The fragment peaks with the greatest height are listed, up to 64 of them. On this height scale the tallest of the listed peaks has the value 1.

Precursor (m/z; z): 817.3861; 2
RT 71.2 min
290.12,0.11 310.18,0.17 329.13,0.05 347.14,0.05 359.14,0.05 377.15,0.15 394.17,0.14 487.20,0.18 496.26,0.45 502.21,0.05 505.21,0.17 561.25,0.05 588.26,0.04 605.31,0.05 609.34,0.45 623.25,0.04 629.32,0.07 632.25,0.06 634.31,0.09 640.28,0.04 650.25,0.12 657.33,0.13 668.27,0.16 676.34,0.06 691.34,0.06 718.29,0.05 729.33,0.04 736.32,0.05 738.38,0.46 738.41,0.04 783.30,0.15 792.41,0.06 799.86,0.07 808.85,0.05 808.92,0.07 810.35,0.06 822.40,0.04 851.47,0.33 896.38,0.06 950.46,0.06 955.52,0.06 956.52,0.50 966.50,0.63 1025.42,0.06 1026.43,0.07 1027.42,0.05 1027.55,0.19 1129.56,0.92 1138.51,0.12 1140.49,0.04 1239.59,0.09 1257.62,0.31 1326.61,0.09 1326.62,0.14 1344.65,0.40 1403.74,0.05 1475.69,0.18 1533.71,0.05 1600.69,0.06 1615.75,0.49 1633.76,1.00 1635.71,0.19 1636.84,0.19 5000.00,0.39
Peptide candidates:
- TGMSQYDLELWYK, probability 99%
Molecular formula: C75H108N16O23S
Mass error: +5.0 ppm
Ions assigned:
290.12,0.11[b3] 310.18,0.17[y2] 329.13,0.05[?] 347.14,0.05[?] 359.14,0.05[b4-H2O] 377.15,0.15[b4] 394.17,0.14[?] 487.20,0.18[b5-H2O] 496.26,0.45[y3] 502.21,0.05[?] 505.21,0.17[b5] 561.25,0.05[?] 588.26,0.04[?] 605.31,0.05[?] 609.34,0.45[y4] 623.25,0.04[?] 629.32,0.07[y9++] 632.25,0.06[?] 634.31,0.09[?] 640.28,0.04[a6] 650.25,0.12[?] 657.33,0.13[?] 668.27,0.16[b6] 676.34,0.06[?] 691.34,0.06[?] 718.29,0.05[?] 729.33,0.04[?] 736.32,0.05[?] 738.38,0.46[y5] 738.41,0.04[?] 783.30,0.15[b7] 792.41,0.06[?] 799.86,0.07[?] 808.85,0.05[?] 808.92,0.07[?] 810.35,0.06[?] 822.40,0.04[?] 851.47,0.33[y6] 896.38,0.06[b8] 950.46,0.06[?] 955.52,0.06[?] 956.52,0.50[?] 966.50,0.63[y7] 1025.42,0.06[b9] 1026.43,0.07[b9 isotope] 1027.42,0.05[?] 1027.55,0.19[?] 1129.56,0.92[y8] 1138.51,0.12[b10] 1140.49,0.04[?] 1239.59,0.09[?] 1257.62,0.31[y9] 1326.61,0.09[?] 1326.62,0.14[?] 1344.65,0.40[y10] 1403.74,0.05[?] 1475.69,0.18[y11] 1533.71,0.05[?] 1600.69,0.06[?] 1615.75,0.49[?] 1633.76,1.00[prec] 1635.71,0.19[?] 1636.84,0.19[?] 5000.00,0.39[?]

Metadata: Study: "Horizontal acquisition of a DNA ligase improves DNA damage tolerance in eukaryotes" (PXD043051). The sample was sourced from Adineta vaga. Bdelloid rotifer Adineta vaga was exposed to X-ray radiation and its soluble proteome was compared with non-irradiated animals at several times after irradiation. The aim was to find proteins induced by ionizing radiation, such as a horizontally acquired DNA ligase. Protease: trypsin. What were the spectra measured on? timsTOF Pro.